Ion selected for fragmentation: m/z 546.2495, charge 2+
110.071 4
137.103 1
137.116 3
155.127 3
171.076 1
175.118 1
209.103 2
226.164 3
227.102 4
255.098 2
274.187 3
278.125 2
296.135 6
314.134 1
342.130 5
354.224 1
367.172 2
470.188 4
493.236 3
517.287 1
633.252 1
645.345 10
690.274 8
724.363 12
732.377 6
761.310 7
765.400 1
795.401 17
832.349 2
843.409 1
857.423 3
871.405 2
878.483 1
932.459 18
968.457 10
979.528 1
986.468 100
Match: MDQAEYQAK[+8.0142] (0.80)
Peak identities: 137.116 [y1-H2O]; 155.127 [y1]; 226.164 [y2]; 354.224 [y3]; 517.287 [y4]

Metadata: Taxon: Homo sapiens. Recorded for this sample: strain: Jurkat T cells with heavy-labelled Raji B cells; material: PD-1-OST affinity-purified complexes from cell lysate; extract: Strep-Tactin affinity purification. Enzyme used for proteolysis: trypsin. The instrument in this experiment was Orbitrap Fusion Lumos. Fragment m/z values are singly charged equivalents where a charge could be assigned, and as recorded otherwise.